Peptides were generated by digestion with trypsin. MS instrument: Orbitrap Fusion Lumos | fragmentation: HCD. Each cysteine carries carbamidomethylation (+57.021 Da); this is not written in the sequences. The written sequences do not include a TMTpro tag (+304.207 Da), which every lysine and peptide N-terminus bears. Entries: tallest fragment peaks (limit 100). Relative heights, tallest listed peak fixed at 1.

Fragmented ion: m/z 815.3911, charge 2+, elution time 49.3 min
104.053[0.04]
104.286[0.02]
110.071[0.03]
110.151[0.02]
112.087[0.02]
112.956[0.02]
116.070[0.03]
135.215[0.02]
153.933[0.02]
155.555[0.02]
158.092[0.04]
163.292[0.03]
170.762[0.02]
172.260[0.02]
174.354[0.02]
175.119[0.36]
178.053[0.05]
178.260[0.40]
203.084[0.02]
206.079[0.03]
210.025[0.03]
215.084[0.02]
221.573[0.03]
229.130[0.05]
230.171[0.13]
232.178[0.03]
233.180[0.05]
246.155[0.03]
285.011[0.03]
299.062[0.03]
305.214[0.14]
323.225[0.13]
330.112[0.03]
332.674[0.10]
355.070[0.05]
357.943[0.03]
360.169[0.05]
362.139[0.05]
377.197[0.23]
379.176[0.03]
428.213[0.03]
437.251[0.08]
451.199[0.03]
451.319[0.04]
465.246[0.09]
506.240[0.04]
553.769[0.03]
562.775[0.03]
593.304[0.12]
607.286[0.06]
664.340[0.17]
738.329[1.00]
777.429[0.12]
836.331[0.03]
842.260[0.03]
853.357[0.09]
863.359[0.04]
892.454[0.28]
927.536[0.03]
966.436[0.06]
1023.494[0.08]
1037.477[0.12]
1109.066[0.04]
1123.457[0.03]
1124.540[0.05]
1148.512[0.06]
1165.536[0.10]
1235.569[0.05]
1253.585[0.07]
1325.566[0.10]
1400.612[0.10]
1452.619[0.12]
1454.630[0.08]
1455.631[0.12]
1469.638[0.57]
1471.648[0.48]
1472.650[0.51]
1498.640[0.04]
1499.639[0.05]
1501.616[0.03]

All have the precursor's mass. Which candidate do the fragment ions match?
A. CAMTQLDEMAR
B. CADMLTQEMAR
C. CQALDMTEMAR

Answer: C

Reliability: 99%
Interpreted peaks: y(1)+ at 175.119; y(2)+ at 246.155; y(3)+ at 377.197; y(4)+ at 506.240; y(5)+ at 607.286; y(6)+ at 738.329; y(7)+ at 853.357; y(8)+ at 966.436; y(9)+ at 1037.477; y(10)+ at 1165.536; b(1)+ at 465.246; b(2)+ at 593.304; b(3)+ at 664.340; b(4)+ at 777.429; b(5)+ at 892.454; b(6)+ at 1023.494; b(7)+ at 1124.540; b(8)+ at 1253.585; y(1)-NH3+ at 158.092; y(2)-NH3+ at 229.130; y(3)-NH3+ at 360.169; y(7)-NH3+ at 836.331; y(10)-NH3+ at 1148.512; b(8)-H2O+ at 1235.569; a(1)+ at 437.251; int. MA at 203.084; int. MTE at 362.139; int. QALD at 428.213; imm M at 104.053; imm R-NH3 at 112.087; tag ion at 305.214